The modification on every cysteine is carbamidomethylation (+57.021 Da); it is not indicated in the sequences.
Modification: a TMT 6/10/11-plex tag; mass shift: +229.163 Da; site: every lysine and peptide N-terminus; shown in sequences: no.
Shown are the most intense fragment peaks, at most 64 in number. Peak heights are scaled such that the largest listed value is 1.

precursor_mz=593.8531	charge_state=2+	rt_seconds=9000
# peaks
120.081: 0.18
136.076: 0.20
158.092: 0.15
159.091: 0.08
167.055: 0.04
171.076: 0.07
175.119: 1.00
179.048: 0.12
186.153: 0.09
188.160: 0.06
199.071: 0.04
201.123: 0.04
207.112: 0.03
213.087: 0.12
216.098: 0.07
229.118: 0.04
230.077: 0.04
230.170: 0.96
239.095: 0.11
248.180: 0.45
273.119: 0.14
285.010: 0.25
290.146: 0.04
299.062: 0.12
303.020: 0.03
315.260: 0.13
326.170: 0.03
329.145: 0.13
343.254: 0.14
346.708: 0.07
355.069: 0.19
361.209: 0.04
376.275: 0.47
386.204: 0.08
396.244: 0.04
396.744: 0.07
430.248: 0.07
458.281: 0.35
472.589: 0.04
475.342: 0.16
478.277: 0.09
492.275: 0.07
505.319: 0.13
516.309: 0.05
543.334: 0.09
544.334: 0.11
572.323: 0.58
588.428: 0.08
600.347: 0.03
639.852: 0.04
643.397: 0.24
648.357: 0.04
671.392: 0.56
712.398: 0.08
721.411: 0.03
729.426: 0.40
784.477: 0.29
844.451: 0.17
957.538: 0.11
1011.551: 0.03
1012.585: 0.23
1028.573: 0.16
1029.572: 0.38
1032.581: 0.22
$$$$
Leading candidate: LDNVLLDR
Reliability: secure
Other contenders: none found
Molecular formula: C49[13C]4H92N13[15N]O16
Error: -0.3 ppm
Matched intensity: 56%
Bonds covered: 7 of 7
From protein: Protein kinase C delta type (PRKCD, Q05655)
Organism: Homo sapiens
Observed mass: 1185.692 Da
Identified fragments: 175.12: y1 | 290.15: y2 | 516.31: y4 | 729.43: y6 | 844.45: y7 | 343.25: b1 | 458.28: b2 | 572.32: b3 | 671.39: b4 | 784.48: b5 | 1012.59: b7 | 158.09: y1-NH3 | 273.12: y2-NH3 | 386.20: y3-NH3 | 712.40: y6-NH3 | 315.26: a1 | 544.33: a3 | 643.40: a4 | 201.12: LD-CO internal | 229.12: LD internal | 230.08: DN internal | 329.15: DNV internal | 230.17: cleaved tag

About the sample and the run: Derived from Homo sapiens. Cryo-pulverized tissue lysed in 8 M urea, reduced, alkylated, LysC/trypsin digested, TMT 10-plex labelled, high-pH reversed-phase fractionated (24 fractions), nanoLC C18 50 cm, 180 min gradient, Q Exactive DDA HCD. Experimental condition: material: lung tissue; clinical group: never-smoker lung adenocarcinoma without EGFR or ALK alteration; extract: tryptic peptides, high-pH reversed-phase fraction, global proteome; fraction: 19. Proteins were cut into peptides with trypsin. Which instrument and fragmentation? Q Exactive and HCD.